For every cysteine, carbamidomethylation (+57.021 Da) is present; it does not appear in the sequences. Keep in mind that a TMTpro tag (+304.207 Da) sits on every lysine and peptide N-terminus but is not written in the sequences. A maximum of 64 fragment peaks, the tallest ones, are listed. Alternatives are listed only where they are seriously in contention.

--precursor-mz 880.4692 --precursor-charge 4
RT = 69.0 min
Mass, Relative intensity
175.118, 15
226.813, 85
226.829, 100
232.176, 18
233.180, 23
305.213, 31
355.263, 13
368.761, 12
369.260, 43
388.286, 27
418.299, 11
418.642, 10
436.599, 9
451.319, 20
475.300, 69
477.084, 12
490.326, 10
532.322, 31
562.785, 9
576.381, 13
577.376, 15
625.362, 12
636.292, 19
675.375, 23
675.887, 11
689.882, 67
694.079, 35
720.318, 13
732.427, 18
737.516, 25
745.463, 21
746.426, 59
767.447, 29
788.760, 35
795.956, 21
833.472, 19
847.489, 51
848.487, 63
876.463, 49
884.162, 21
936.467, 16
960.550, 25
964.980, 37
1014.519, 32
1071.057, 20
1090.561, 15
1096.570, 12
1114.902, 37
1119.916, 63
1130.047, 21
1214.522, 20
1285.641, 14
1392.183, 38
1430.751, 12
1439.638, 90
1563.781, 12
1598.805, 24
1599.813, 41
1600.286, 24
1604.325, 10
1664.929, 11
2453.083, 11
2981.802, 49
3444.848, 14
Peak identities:
m/z 175.118: y1 +R
m/z 636.292: y5
m/z 1214.522: y10
m/z 1439.638: y12 +PQ
m/z 720.318: y12^2+
m/z 936.467: y13^2+ +K
m/z 964.980: y14^2+ +G
m/z 1014.519: y15^2+ +V
m/z 1071.057: y16^2+ +I
m/z 1285.641: y19^2+ +NWE
m/z 737.516: b1 +K
m/z 369.260: b1^2+
m/z 475.300: b3^2+ +PD
m/z 532.322: b4^2+ +N
m/z 625.362: b5^2+ +W
m/z 689.882: b6^2+ +E
m/z 746.426: b7^2+ +I
m/z 795.956: b8^2+ +V
m/z 694.079: b10^3+ +GK
m/z 305.213: intact tag
Suggested sequence: KPDNWEIVGKPQSQEAYGCMLR, 0.99
PTMs: only the fixed ones; Chemical formula: C137[13C]21H251N35[15N]6O44S2; Monoisotopic mass: 3517.8632 Da; Precursor mass error: -4.4 ppm; Cleavages seen: 12 of 21; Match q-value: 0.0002; Precursor neutral mass: 3517.848 Da; Order not fixed by the main ion series: P2-D3, P11-Q12, S13-Y17, G18-L21

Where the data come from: Enzyme used for proteolysis: trypsin. Measured on Orbitrap Fusion Lumos.